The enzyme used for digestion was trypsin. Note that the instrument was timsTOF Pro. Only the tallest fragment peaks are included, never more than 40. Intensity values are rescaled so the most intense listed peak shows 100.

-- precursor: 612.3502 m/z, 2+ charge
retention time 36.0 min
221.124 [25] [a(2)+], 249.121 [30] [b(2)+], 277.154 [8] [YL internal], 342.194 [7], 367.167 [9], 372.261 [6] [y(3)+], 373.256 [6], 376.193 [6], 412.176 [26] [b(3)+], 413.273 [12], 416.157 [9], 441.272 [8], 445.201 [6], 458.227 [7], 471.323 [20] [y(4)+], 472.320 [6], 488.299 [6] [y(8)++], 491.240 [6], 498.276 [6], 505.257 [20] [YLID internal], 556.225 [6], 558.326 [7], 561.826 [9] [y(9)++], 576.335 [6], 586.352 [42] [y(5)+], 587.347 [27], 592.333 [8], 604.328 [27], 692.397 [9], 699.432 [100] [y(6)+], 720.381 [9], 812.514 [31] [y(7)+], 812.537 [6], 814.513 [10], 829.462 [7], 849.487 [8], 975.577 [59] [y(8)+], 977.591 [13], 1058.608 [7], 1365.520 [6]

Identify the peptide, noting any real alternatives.
TFYLIDVKPK
Estimated confidence: confident

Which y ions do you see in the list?
y3, y4, y5, y6, y7, y8 and y9.

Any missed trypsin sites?
No missed cleavages.

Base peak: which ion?
m/z 699.432 is identified as y(6)+, representing the last 6 residues (IDVKPK), charge 1+.

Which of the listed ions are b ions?
b2 and b3.